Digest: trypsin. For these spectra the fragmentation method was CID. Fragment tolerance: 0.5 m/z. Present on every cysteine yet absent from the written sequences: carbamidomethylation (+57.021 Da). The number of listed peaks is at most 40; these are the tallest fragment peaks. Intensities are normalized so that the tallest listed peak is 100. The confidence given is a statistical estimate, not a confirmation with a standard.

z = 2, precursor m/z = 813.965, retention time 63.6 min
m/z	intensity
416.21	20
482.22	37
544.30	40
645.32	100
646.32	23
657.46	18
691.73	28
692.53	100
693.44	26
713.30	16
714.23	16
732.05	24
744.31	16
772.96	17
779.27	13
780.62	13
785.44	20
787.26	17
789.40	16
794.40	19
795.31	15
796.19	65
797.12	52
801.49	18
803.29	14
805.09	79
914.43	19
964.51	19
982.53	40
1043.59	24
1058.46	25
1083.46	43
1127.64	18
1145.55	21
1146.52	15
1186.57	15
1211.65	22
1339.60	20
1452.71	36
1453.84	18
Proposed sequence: ILTLQGGEAVYPLPR [90%]
PTMs: none
Elemental formula: C75H123N19O21
Cleavages seen: 6 of 14
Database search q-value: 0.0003
Annotation:
* 482.22 = y4
* 645.32 = y5
* 646.32 = y5 isotope
* 744.31 = y6
* 794.40 = b8-H2O
* 805.09 = precursor-H2O++
* 964.51 = b10-H2O
* 982.53 = b10
* 1058.46 = y10
* 1127.64 = b11-H2O
* 1145.55 = b11
* 1146.52 = b11 isotope
* 1186.57 = y11
* 1452.71 = b14
* 1453.84 = b14 isotope